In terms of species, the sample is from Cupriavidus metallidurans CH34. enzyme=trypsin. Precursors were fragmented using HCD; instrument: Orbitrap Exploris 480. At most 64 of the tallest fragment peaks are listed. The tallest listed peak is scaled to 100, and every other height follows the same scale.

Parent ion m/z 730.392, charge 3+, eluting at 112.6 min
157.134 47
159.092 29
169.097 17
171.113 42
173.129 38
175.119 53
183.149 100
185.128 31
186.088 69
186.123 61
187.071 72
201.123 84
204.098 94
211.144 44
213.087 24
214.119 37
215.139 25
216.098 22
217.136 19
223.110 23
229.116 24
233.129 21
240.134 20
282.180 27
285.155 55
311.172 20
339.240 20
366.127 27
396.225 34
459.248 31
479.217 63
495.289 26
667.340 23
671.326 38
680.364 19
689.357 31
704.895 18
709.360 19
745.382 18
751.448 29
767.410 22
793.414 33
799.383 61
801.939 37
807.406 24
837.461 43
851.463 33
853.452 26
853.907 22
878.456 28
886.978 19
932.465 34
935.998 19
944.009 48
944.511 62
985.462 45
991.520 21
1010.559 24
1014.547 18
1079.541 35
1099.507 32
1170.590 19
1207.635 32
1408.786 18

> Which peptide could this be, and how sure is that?
LSYDPIKDFKPIANVANVAN (near certain, 99%)

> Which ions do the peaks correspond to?
173.13 = a2, 186.09 = y2-H2O, 187.07 = y2-NH3, 201.12 = b2, 204.10 = y2, 282.18 = PIA internal, 285.16 = y3-H2O, 339.24 = PIK internal, 366.13 = SYD internal, 396.23 = PIAN internal, 479.22 = b4, 495.29 = PIANV internal, 689.36 = b6, 793.41 = b14-NH3(2+), 801.94 = b14(2+), 851.46 = b15(2+), 878.46 = b16-NH3(2+), 886.98 = b16(2+), 932.47 = b8, 944.01 = b17(2+), 944.51 = b17(2+) isotope, 1079.54 = b9, 1207.64 = b10

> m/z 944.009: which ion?
At m/z 944.009: b17(2+), corresponding to the first 17 residues (LSYDPIKDFKPIANVAN), charge 2+.

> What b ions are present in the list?
b2, b4, b6, b8, b9, b10, b14, b15, b16 and b17.

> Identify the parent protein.
Extra-cytoplasmic Solute Receptor protein (bug, Q1LR19), residues 109 to 128.

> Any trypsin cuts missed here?
After K7; 1 in total.